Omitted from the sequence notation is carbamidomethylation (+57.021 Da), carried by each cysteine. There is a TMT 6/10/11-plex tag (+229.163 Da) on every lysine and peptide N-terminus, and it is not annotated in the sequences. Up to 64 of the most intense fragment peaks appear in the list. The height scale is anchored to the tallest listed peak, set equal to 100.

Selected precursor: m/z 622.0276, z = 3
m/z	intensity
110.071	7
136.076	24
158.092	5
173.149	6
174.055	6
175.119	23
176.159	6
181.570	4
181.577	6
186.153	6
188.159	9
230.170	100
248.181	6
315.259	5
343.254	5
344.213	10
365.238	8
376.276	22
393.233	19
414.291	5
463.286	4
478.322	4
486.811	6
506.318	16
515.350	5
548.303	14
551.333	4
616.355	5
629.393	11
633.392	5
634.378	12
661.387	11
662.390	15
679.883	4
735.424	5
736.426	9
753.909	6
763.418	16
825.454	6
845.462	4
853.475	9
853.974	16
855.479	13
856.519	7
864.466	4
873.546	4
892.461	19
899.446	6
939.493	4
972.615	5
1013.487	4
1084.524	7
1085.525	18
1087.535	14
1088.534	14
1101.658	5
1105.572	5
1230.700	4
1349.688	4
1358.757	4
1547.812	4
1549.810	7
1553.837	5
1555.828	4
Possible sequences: {"YLQEEVNINRK": 0.99}
Matched intensity: 52%; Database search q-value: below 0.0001; From protein: Septin-9 (Septin9, Q80UG5); Protein positions: 388-398; Organism: Mus musculus; Order taken from the database: I8-R10
Ion assignments:
* 376.276 = y1
* 873.546 = y5
* 972.615 = y6
* 486.811 = y6^2+
* 1101.658 = y7
* 551.333 = y7^2+
* 1230.700 = y8
* 1358.757 = y9
* 679.883 = y9^2+
* 736.426 = y10^2+
* 393.233 = b1
* 506.318 = b2
* 634.378 = b3
* 763.418 = b4
* 892.461 = b5
* 1105.572 = b7
* 515.350 = y2-NH3
* 629.393 = y3-NH3
* 856.519 = y5-NH3
* 365.238 = a1
* 478.322 = a2
* 735.424 = a4
* 864.466 = a5
* 616.355 = precursor-NH3^3+
* 136.076 = Imm-Y
* 230.170 = whole tag

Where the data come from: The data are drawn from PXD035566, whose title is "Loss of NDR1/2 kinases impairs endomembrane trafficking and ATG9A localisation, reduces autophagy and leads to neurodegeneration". Origin (species): Mus musculus. Recorded for this sample: strain: C57BL/6J background; material: hippocampus; time: postnatal day 20; extract: total proteome (phospho-enrichment flow-through), high-pH reversed-phase fraction; tmt mix: 5 control and 5 Ndr1/2 double knockout hippocampi; fraction: high-pH fraction 4. The proteins were cleaved with trypsin. Note that the data were acquired on Orbitrap Eclipse with HCD fragmentation.